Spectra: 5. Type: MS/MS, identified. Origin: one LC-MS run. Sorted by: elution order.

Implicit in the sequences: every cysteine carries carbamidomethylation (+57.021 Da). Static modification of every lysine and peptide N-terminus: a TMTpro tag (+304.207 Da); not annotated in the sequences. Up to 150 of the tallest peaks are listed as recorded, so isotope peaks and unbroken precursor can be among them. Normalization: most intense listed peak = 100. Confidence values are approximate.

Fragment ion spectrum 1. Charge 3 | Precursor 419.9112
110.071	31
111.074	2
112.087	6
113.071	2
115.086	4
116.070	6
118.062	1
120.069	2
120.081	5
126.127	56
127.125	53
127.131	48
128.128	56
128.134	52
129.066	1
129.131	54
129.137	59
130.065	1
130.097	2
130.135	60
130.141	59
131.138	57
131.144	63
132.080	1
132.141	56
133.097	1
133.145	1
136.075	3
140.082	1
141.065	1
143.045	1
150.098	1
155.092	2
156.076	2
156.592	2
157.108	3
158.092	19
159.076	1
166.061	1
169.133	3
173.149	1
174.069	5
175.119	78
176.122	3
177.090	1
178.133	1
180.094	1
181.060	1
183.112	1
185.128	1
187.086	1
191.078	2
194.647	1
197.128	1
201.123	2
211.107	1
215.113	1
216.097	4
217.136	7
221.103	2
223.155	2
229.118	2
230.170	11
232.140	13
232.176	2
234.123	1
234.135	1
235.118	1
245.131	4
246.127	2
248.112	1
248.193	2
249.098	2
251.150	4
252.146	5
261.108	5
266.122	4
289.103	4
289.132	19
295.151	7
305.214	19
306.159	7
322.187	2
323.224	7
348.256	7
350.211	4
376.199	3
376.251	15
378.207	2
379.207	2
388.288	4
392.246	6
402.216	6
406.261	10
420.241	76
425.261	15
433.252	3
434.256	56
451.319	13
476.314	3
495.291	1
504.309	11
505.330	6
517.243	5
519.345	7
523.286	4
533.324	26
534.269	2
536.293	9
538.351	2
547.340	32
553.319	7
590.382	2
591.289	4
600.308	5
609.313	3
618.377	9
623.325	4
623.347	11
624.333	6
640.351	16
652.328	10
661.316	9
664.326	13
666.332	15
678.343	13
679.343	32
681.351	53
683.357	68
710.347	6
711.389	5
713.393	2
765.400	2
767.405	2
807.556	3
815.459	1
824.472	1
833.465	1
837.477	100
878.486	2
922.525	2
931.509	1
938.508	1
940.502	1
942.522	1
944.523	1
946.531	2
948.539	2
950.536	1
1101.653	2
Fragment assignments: 175.119 y(1), 156.592 y(2)++, 425.261 y(3), 553.319 y(4), 640.351 y(5), 711.389 y(6), 824.472 y(7), 434.256 b(1), 547.340 b(2), 618.377 b(3), 833.465 b(5), 157.108 y(1)-H2O, 158.092 y(1)-NH3, 295.151 y(2)-NH3, 536.293 y(4)-NH3, 623.325 y(5)-NH3, 815.459 b(5)-H2O, 406.261 a(1), 519.345 a(2), 590.382 a(3), 379.207 int(QIH), 110.071 imm(H), 112.087 imm(R-NH3), 305.214 intact tag, 126.127 tag reporter, 127.125 tag reporter, 127.131 tag reporter, 128.128 tag reporter, 128.134 tag reporter, 129.131 tag reporter, 129.137 tag reporter, 130.135 tag reporter, 130.141 tag reporter, 131.138 tag reporter, 131.144 tag reporter, 132.141 tag reporter, 133.145 tag reporter, 111.074 imm(H) M+1, 176.122 y(1) M+1
Best hit: ELASQIHR - 0.99
Elemental formula: C48[13C]7H93N15[15N]2O16
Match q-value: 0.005
Residues the ladder does not order: none

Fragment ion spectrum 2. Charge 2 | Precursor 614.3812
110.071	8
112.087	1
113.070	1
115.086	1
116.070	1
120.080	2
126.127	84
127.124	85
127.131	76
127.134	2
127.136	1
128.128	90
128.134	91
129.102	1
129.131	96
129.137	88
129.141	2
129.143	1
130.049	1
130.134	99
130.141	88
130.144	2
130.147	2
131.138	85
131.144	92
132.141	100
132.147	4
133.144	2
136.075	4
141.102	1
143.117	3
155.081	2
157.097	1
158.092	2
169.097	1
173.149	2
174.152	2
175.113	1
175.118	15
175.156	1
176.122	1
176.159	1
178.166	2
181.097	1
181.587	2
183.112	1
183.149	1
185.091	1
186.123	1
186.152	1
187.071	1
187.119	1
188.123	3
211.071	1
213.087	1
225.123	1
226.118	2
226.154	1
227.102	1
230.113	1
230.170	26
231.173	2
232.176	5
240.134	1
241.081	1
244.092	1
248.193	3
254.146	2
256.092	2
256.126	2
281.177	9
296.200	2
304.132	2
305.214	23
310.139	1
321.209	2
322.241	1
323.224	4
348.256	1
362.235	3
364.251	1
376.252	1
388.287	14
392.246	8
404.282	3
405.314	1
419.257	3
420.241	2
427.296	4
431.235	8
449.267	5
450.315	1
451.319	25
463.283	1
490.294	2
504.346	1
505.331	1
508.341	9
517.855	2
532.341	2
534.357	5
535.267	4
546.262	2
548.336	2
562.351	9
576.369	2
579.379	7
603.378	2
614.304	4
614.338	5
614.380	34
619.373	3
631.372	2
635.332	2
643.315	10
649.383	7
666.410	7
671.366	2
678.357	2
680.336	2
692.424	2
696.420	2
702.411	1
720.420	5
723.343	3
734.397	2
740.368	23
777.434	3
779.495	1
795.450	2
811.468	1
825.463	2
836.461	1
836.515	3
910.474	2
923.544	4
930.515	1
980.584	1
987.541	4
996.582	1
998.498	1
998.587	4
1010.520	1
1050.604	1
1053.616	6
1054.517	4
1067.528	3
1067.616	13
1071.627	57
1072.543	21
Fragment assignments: 451.319 y(1), 508.341 y(2), 579.379 y(3), 666.410 y(4), 779.495 y(5), 836.515 y(6), 392.246 b(1), 449.267 b(2), 562.351 b(3), 649.383 b(4), 720.420 b(5), 777.434 b(6), 631.372 b(4)-H2O, 702.411 b(5)-H2O, 364.251 a(1), 534.357 a(3), 692.424 a(5), 614.380 p++, 305.214 intact tag, 126.127 tag reporter, 127.124 tag reporter, 127.131 tag reporter, 127.134 tag reporter, 127.136 tag reporter, 128.128 tag reporter, 128.134 tag reporter, 129.131 tag reporter, 129.137 tag reporter, 129.141 tag reporter, 129.143 tag reporter, 130.134 tag reporter, 130.141 tag reporter, 130.144 tag reporter, 130.147 tag reporter, 131.138 tag reporter, 131.144 tag reporter, 132.141 tag reporter, 132.147 tag reporter, 133.144 tag reporter
Best hit: SGLSAGK - 0.99
Elemental formula: C41[13C]14H96N10[15N]4O16
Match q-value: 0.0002
Residues the ladder does not order: none

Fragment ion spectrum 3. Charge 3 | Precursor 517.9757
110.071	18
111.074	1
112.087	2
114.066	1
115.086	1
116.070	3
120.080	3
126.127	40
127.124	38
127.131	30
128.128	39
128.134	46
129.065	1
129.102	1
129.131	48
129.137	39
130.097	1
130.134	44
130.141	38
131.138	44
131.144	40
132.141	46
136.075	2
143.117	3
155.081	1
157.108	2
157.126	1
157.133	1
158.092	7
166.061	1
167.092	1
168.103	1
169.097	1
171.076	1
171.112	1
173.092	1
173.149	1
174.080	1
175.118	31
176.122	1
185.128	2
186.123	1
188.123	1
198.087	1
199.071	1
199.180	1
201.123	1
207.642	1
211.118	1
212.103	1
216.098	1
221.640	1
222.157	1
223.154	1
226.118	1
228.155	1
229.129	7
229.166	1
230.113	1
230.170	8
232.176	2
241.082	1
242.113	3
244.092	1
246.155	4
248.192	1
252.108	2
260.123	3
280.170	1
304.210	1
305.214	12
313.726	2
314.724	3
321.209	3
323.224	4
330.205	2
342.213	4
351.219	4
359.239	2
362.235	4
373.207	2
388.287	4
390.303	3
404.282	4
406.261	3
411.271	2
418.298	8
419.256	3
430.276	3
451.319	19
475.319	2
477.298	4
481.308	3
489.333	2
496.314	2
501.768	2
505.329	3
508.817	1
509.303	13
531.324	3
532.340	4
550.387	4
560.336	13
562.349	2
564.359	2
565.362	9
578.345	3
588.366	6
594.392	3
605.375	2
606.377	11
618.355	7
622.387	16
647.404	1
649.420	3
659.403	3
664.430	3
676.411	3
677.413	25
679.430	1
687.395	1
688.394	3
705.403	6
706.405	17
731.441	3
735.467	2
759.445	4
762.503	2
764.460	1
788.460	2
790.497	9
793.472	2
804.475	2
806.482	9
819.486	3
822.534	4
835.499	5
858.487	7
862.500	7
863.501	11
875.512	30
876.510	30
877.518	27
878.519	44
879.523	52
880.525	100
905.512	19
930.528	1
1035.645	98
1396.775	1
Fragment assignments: 451.319 y(1), 550.387 y(2), 679.430 y(3), 793.472 y(4), 930.528 y(5), 362.235 b(1), 509.303 b(2), 622.387 b(3), 759.445 b(4), 501.768 b(6)++, 481.308 a(2), 594.392 a(3), 110.071 imm(H), 120.080 imm(F), 305.214 intact tag, 126.127 tag reporter, 127.124 tag reporter, 127.131 tag reporter, 128.128 tag reporter, 128.134 tag reporter, 129.131 tag reporter, 129.137 tag reporter, 130.134 tag reporter, 130.141 tag reporter, 131.138 tag reporter, 131.144 tag reporter, 132.141 tag reporter, 111.074 imm(H) M+1
Best hit: GFLHNEVK - 0.90
Elemental formula: C59[13C]14H116N14[15N]4O18
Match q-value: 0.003
Residues the ladder does not order: none
Probably co-isolated: TATQLAVNK (3+, m/z 518.66): 477.298 b(2), 565.362 y(2), 578.345 b(3), 664.430 y(3), 706.405 b(4), 735.467 y(4), 819.486 b(5)

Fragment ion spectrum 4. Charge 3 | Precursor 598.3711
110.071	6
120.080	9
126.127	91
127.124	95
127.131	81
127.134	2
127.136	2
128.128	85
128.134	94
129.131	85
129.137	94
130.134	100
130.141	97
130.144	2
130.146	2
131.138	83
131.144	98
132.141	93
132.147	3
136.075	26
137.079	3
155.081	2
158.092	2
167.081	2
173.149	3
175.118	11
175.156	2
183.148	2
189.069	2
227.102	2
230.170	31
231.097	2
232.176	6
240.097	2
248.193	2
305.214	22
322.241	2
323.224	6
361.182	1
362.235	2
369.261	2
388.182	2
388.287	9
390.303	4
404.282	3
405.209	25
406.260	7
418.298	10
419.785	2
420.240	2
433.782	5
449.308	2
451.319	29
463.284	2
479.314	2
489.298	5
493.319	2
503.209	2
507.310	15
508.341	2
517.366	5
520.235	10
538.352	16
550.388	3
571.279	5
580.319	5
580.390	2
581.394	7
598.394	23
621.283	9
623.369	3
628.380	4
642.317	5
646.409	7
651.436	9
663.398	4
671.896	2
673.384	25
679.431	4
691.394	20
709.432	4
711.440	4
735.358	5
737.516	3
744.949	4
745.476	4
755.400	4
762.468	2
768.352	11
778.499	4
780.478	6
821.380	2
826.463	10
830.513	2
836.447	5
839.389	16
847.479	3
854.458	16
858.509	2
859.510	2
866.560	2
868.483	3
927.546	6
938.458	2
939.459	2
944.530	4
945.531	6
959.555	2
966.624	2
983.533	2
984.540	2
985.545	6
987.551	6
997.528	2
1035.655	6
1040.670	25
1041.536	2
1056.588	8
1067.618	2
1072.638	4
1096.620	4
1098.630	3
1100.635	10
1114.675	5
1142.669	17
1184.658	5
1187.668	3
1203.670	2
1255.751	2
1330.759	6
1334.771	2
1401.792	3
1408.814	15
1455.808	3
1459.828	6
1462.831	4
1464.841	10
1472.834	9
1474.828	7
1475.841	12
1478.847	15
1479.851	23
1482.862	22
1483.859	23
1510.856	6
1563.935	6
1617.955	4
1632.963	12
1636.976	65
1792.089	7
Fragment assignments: 451.319 y(1), 538.352 y(2), 651.436 y(3), 780.478 y(4), 927.546 y(5), 1056.588 y(6), 737.516 b(1), 369.261 b(1)++, 866.560 b(2), 433.782 b(2)++, 1142.669 b(4), 1255.751 b(5), 628.380 b(5)++, 671.896 b(6)++, 762.468 y(4)-H2O, 1114.675 a(4), 120.080 imm(F), 305.214 intact tag, 126.127 tag reporter, 127.124 tag reporter, 127.131 tag reporter, 127.134 tag reporter, 127.136 tag reporter, 128.128 tag reporter, 128.134 tag reporter, 129.131 tag reporter, 129.137 tag reporter, 130.134 tag reporter, 130.141 tag reporter, 130.144 tag reporter, 130.146 tag reporter, 131.138 tag reporter, 131.144 tag reporter, 132.141 tag reporter, 132.147 tag reporter
Best hit: KEFELSK - 0.99
Elemental formula: C64[13C]21H140N12[15N]6O22
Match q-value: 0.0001
Residues the ladder does not order: none

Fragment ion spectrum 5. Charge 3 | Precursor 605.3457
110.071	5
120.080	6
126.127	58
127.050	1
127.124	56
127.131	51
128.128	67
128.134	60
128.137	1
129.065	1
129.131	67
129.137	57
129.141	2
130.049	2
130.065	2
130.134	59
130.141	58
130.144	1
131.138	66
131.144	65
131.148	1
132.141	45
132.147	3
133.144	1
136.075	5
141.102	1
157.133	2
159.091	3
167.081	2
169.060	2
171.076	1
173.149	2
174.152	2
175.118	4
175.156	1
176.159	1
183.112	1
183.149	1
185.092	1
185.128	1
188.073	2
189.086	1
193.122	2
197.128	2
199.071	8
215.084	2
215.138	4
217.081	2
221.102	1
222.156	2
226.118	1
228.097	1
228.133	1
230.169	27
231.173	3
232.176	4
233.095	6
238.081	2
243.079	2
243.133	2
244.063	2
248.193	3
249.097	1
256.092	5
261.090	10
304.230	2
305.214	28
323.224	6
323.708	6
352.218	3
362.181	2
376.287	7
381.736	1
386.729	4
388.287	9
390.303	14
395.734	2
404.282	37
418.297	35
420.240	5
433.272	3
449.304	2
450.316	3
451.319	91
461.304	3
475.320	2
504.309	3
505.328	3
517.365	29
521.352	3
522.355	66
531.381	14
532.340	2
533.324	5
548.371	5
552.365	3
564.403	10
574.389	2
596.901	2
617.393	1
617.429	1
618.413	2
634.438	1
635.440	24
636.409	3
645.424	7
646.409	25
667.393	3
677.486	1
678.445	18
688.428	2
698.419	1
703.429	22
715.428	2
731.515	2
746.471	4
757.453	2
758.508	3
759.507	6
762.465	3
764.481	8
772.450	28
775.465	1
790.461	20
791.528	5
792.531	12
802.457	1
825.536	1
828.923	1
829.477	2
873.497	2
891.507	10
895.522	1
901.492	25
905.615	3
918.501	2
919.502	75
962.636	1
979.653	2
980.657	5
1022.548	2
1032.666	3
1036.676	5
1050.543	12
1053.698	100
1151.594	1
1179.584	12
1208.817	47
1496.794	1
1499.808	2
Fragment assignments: 451.319 y(1), 522.355 y(2), 635.440 y(3), 764.481 y(4), 895.522 y(5), 404.282 b(1), 517.365 b(2), 646.409 b(3), 703.429 b(4), 790.461 b(5), 919.502 b(6), 1050.543 b(7), 1179.584 b(8), 505.328 y(2)-NH3, 617.429 y(3)-H2O, 746.471 y(4)-H2O, 1151.594 y(8)-NH3, 772.450 b(5)-H2O, 901.492 b(6)-H2O, 376.287 a(1), 618.413 a(3), 762.465 a(5), 891.507 a(6), 1022.548 a(7), 157.133 int(LA-CO), 185.128 int(LA), 189.086 int(SE-CO), 199.071 int(SE-H2O), 215.138 int(IE-CO), 217.081 int(SE), 233.095 int(EM-CO), 243.079 int(EM-H2O), 243.133 int(IE), 261.090 int(EM), 305.214 intact tag, 126.127 tag reporter, 127.124 tag reporter, 127.131 tag reporter, 128.128 tag reporter, 128.134 tag reporter, 128.137 tag reporter, 129.131 tag reporter, 129.137 tag reporter, 129.141 tag reporter, 130.134 tag reporter, 130.141 tag reporter, 130.144 tag reporter, 131.138 tag reporter, 131.144 tag reporter, 131.148 tag reporter, 132.141 tag reporter, 132.147 tag reporter, 133.144 tag reporter
Best hit: VIEGSEMELAK - 0.99
Elemental formula: C67[13C]14H138N14[15N]4O25S
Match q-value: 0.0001
Residues the ladder does not order: none

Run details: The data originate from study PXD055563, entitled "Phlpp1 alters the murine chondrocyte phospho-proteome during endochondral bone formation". Species: Mus musculus. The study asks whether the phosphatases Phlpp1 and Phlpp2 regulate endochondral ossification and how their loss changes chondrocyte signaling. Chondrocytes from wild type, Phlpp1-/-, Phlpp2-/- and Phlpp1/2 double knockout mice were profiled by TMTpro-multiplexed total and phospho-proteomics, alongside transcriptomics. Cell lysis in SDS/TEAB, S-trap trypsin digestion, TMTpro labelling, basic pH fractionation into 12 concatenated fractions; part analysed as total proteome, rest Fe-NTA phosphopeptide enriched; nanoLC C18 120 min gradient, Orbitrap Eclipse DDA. The proteins underwent trypsin digestion.